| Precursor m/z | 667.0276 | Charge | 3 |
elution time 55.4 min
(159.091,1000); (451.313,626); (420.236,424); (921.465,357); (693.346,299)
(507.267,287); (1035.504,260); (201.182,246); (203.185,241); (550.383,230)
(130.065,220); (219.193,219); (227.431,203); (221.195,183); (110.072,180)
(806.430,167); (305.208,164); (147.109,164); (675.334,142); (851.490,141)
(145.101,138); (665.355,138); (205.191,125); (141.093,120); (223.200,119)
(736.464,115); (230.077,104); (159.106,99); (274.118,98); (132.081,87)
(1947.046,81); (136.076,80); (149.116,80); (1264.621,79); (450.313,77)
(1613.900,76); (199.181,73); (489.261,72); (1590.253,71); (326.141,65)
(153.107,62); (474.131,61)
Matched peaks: 451.313 -> y1+, 550.383 -> y2+, 736.464 -> y3+, 851.490 -> y4+, 420.236 -> b1+, 507.267 -> b2+, 693.346 -> b3+, 806.430 -> b4+, 921.465 -> b5+, 1035.504 -> b6+, 489.261 -> b2-H2O+, 675.334 -> b3-H2O+, 665.355 -> a3+, 230.077 -> DN internal, 274.118 -> SW internal, 159.091 -> imm. W, 305.208 -> intact tag
ID: [iTRAQ8plex]-DSWLDNIDWVK[iTRAQ8plex] - firm
Mods: an iTRAQ 8-plex tag on the N-terminus and an iTRAQ 8-plex tag on K11
Formula: C78[13C]14H139N21[15N]2O26
Calculated mass: 1998.0672 Da
Error: -3.1 ppm
Bonds covered: 10 of 10
Protein match: CD2 antigen cytoplasmic tail-binding protein 2 (CD2BP2, A0A8C2SAP3)
Protein's organism: Capra hircus
Residues whose order the peaks leave open: none

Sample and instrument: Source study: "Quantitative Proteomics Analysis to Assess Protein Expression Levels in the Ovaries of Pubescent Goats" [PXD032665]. Sample from Capra hircus. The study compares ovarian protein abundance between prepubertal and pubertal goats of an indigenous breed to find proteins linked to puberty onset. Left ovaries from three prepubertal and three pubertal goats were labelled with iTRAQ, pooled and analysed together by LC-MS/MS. Conditions of this sample: strain: Anhui white goat; material: ovary; itraq mix: prepubertal and pubertal ovaries. Proteolysis was carried out with trypsin. MS/MS acquired on Q Exactive HF.